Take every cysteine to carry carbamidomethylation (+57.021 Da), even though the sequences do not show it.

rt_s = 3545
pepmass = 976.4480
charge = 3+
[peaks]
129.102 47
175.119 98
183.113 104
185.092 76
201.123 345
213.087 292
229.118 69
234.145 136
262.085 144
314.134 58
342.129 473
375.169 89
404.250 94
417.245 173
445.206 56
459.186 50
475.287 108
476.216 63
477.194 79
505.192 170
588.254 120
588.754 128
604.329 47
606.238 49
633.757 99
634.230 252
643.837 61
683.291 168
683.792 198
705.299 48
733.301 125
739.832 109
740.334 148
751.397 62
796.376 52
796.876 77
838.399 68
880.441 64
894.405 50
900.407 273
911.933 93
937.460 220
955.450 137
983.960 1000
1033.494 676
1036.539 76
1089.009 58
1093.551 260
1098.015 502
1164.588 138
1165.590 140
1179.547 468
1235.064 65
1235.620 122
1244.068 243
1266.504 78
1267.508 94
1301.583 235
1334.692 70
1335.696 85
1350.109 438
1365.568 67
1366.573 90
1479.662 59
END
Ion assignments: y1 175.119 | y3 417.245 | y10++ 643.837 | y13++ 838.399 | y14++ 911.933 | y15++ 955.450 | y16++ 983.960 | y17++ 1033.494 | y18++ 1098.015 | y19++ 1179.547 | y20++ 1244.068 | y21++ 1301.583 | y22++ 1350.109 | y22+++ 900.407 | b2 229.118 | b6 733.301 | y18-H2O++ 1089.009 | y20-H2O++ 1235.064 | b12-H2O 1365.568 | a2 201.123 | internal PD-CO 185.092 | internal PD 213.087 | internal PDE 342.129 | internal PDEY 505.192 | internal PDEYE 634.230 | b12-H2O iso1 1366.573
Best candidate: EVPDEYEVGSFMEEVRQELEDLER
Probability: 99%
Other contenders: none
Chemical formula: C125H191N31O48S
Error: +1.5 ppm
Share of listed intensity explained: 63%
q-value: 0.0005
From protein: Dickkopf-related protein 3 (DKK3, Q9UBP4)
Location: 303-326
Precursor neutral mass: 2926.322 Da

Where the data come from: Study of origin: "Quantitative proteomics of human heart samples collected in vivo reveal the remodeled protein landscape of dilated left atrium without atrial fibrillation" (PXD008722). This one is from Homo sapiens. For digestion, trypsin was used. Fragmentation was carried out by HCD, with Q Exactive as the instrument.